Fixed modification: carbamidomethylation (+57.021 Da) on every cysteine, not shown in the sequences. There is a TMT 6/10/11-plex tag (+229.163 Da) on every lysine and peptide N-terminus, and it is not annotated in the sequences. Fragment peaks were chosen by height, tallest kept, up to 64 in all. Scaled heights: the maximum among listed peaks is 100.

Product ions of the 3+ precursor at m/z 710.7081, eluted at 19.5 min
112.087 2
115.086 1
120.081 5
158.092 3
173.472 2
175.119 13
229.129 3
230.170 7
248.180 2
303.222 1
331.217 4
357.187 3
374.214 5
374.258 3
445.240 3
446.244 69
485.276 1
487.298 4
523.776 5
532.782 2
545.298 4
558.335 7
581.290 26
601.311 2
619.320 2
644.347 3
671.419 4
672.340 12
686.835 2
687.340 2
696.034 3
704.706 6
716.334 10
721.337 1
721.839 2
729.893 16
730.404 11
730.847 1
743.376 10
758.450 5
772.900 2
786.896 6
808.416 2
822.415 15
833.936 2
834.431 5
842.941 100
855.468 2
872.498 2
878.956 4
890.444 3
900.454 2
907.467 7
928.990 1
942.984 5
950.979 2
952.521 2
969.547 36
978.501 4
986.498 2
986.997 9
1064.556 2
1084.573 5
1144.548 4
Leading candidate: TDPEAFRDPNSLAIGAAR
Confidence: firm, 99%
Modifications: only the fixed ones
Elemental formula: C89[13C]4H149N26[15N]O30
Precursor error: -2.0 ppm
Protein: UV excision repair protein RAD23 (CTHT_0025730, G0S673)
Protein positions: 131-148
Protein's organism: Chaetomium thermophilum
Neutral mass: 2129.102 Da
Labelled peaks:
112.087 2 imm(R-NH3)
115.086 1 ?
120.081 5 imm(F)
158.092 3 y1-NH3
173.472 2 ?
175.119 13 y1
229.129 3 y2-NH3
230.170 7 tag ion
248.180 2 ?
303.222 1 a1
331.217 4 b1
357.187 3 y4-NH3
374.214 5 y4
374.258 3 ?
445.240 3 ?
446.244 69 b2
485.276 1 y10^2+
487.298 4 y5
523.776 5 b7^2+
532.782 2 ?
545.298 4 ?
558.335 7 y6
581.290 26 b8^2+
601.311 2 int. PEAFR
619.320 2 ?
644.347 3 a4
671.419 4 y7
672.340 12 b4
686.835 2 b10^2+
687.340 2 b10^2+ iso1
696.034 3 ?
704.706 6 parent-H2O^3+
716.334 10 int. PEAFRD
721.337 1 ?
721.839 2 b11-NH3^2+
729.893 16 y14^2+
730.404 11 ?
730.847 1 ?
743.376 10 b5
758.450 5 y8
772.900 2 ?
786.896 6 b12^2+
808.416 2 ?
822.415 15 b13^2+
833.936 2 y16-H2O^2+
834.431 5 y16-NH3^2+
842.941 100 y16^2+
855.468 2 y9-NH3
872.498 2 y9
878.956 4 b14^2+
890.444 3 b6
900.454 2 y17^2+
907.467 7 b15^2+
928.990 1 ?
942.984 5 b16^2+
950.979 2 ?
952.521 2 y10-NH3
969.547 36 y10
978.501 4 b17^2+
986.498 2 ?
986.997 9 ?
1064.556 2 ?
1084.573 5 y11
1144.548 4 b8-NH3

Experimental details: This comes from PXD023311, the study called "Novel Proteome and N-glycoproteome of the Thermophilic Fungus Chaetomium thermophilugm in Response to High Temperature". The sample analysed here came from Thermochaetoides thermophila. Recorded for this sample: strain: CGMCC 3.17990; material: mycelium; medium: CCM medium; time: 3 days growth; temperature: 30, 50 and 55 °C mixed in one TMT set; fraction: 17. Digestion enzyme: trypsin. The instrument in this experiment was Q Exactive Plus; ions were fragmented by HCD.